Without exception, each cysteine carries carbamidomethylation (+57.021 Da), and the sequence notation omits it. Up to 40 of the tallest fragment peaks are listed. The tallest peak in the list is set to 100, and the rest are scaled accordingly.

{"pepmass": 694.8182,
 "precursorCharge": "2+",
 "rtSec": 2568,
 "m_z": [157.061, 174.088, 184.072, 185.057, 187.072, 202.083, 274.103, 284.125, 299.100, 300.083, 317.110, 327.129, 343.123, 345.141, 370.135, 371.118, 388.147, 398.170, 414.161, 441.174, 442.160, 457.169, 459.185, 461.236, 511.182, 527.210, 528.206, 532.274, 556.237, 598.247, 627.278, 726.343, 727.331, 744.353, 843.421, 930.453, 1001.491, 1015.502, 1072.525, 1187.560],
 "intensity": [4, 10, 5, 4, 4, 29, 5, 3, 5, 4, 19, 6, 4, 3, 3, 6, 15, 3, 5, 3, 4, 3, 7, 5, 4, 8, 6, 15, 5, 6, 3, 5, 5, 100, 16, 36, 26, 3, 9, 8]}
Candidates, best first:
1. NSDAASVPDANEAK (prob. 0.99)
PTMs: none; Elemental formula: C55H89N17O25; Precursor mass error: +0.2 ppm; Intensity explained: 92%; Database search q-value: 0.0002; Source protein: Heparin binding growth factor (HDGF, A0A8V1AE27); Location: 310-323; Neutral mass: 1387.622 Da
Annotated peaks:
a2	174.09
b2-H2O	184.07
b2-NH3	185.06
internal DA	187.07
b2	202.08
internal SDA	274.10
internal PDA	284.13
b3-H2O	299.10
b3-NH3	300.08
b3	317.11
internal SDAA	345.14
b4-H2O	370.14
b4-NH3	371.12
b4	388.15
internal PDAN	398.17
b5-H2O	441.17
b5-NH3	442.16
b5	459.19
y4	461.24
internal PDANE	527.21
b6-H2O	528.21
y5	532.27
internal PDANEA	598.25
b7-H2O	627.28
y7-H2O	726.34
y7-NH3	727.33
y7	744.35
y8	843.42
y9	930.45
y10	1001.49
y11	1072.53
y12	1187.56

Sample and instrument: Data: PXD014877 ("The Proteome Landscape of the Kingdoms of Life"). Automated in-StageTip (PreOmics iST) lysis, reduction and alkylation at 95 °C, trypsin/LysC digestion; eukaryotic peptides fractionated into 8 high-pH reversed-phase fractions; nanoLC on uPAC micropillar columns, label-free DDA on Q Exactive HF-X. Recorded for this sample: organism: Gallus gallus; fraction: high-pH fraction 7. Proteins were subjected to digestion with trypsin. Fragmentation method: HCD.